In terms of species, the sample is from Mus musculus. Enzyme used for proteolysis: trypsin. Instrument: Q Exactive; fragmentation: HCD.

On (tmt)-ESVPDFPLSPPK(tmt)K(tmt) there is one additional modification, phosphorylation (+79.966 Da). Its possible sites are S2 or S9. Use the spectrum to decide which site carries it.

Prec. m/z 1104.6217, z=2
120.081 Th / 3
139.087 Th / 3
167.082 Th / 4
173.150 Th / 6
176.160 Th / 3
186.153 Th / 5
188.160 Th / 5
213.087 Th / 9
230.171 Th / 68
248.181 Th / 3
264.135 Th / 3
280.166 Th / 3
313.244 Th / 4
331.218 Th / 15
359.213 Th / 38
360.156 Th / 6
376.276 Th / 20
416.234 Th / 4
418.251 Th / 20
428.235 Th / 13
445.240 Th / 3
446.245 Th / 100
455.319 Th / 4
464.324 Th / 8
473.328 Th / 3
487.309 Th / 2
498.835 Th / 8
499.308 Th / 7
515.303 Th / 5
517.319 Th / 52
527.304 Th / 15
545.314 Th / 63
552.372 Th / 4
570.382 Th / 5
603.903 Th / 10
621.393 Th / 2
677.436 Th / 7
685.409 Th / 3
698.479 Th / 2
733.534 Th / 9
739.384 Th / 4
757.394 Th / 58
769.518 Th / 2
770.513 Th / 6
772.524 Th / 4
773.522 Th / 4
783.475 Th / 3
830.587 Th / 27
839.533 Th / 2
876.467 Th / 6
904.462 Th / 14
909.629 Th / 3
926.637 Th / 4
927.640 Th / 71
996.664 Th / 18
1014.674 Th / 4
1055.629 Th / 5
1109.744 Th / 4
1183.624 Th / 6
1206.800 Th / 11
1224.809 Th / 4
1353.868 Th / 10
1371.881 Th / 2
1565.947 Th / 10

Assigned site S9: (tmt)-ESVPDFPLS(ph)PPK(tmt)K(tmt). ion(s): b2+ at 446.245, b3+ at 545.314 and b5+ at 757.394 | fits: S9 | does not fit: S2.

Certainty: 99%
Annotated peaks: {"120.081": "imm. F", "213.087": "internal-PD", "230.171": "tag ion", "331.218": "a1+", "359.213": "b1+", "360.156": "internal-PDF", "376.276": "y1+", "418.251": "a2+", "428.235": "b2-H2O+", "446.245": "b2+", "455.319": "internal-PK(tmt)", "517.319": "a3+", "527.304": "b3-H2O+", "545.314": "b3+", "552.372": "internal-PPK(tmt)", "603.903": "y7-H3PO4++", "677.436": "y8-H3PO4++", "733.534": "y2+", "739.384": "b5-H2O+", "757.394": "b5+", "783.475": "y10-H3PO4++", "830.587": "y3+", "876.467": "a6+", "904.462": "b6+", "909.629": "y4-H2O+", "927.640": "y4+", "996.664": "y5-H3PO4+", "1055.629": "precursor-H3PO4++", "1109.744": "y6-H3PO4+", "1183.624": "b9-H3PO4+", "1206.800": "y7-H3PO4+", "1353.868": "y8-H3PO4+", "1565.947": "y10-H3PO4+"}